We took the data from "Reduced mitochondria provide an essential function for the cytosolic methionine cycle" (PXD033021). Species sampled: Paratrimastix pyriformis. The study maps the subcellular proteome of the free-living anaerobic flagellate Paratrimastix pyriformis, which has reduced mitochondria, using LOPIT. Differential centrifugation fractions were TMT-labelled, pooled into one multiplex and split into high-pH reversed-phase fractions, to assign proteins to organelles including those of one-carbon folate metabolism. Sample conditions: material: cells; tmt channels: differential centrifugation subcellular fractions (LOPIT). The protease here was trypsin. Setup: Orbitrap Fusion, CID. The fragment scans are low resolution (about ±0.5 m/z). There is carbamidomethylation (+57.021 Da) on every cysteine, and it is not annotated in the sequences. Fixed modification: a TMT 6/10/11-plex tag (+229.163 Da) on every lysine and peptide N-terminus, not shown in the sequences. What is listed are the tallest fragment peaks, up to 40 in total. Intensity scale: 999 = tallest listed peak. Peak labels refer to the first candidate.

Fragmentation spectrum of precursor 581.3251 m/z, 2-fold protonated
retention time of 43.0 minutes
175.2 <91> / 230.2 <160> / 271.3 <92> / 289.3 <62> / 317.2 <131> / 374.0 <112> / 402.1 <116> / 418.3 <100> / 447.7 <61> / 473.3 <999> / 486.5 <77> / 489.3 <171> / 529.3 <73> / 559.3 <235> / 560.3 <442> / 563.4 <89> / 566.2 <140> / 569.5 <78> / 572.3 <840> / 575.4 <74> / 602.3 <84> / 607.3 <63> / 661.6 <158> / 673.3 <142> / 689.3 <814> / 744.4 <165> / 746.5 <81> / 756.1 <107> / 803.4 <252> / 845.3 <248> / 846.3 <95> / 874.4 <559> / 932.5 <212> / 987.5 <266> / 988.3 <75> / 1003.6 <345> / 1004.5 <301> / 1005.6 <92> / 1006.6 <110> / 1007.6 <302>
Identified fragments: 175.2 y1 +R, 473.3 y5, 602.3 y6 +E, 673.3 y7 +A, 744.4 y8 +A, 845.3 y9 +T, 317.2 b1 +S, 418.3 b2 +T, 489.3 b3 +A, 560.3 b4 +A, 689.3 b5 +E, 803.4 b7 +GG, 874.4 b8 +A, 987.5 b9 +L, 289.3 a1, 572.3 precursor-H2O^2+, 846.3 y9 iso1
Suggested sequence: STAAEGGALR
How sure: 0.99
Molecular formula: C45[13C]4H85N14[15N]O17; Calculated monoisotopic mass: 1160.6352 Da; Mass error: +0.3 ppm; Protein match: Polymorphic outer membrane protein (PAPYR_6115, A0ABQ8UFY3); Protein positions: 964-973; Species: Paratrimastix pyriformis; Measured neutral mass: 1160.636 Da; Order not shown by the fragments: none